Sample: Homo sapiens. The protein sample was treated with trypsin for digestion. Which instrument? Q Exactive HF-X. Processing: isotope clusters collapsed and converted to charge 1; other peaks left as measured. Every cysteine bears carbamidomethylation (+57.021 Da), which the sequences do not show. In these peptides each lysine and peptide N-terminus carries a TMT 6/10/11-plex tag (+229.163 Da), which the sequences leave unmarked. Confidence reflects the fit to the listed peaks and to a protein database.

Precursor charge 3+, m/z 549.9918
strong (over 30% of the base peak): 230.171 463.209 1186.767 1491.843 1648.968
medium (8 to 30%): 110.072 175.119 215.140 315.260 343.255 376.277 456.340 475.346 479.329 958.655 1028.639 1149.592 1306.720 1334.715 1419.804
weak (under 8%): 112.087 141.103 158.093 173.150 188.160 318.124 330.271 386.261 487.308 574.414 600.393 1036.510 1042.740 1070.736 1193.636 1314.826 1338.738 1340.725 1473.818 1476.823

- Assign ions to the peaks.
  175.119,y1 +R
463.209,y3 +QC
343.255,b1 +I
456.340,b2 +L
600.393,b4 +SG
479.329,b5++ +K
1070.736,b6 +I
158.093,y1-NH3
318.124,y2-NH3
315.260,a1
1042.740,a6
112.087,imm(R-NH3)
230.171,whole tag

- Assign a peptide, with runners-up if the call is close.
  ILSGKIDQCR, firm, 99%

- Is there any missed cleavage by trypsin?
  The number of missed sites is 1: after K5.

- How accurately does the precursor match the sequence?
  The error is -0.5 ppm, given a calculated m/z of 549.9921.

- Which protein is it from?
  SUMO-activating enzyme subunit 2 (UBA2, Q9UBT2), residues 405 to 414.

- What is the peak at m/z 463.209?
  You are looking at y3 at m/z 463.209, which corresponds to the last 3 residues (QCR), charge 1+.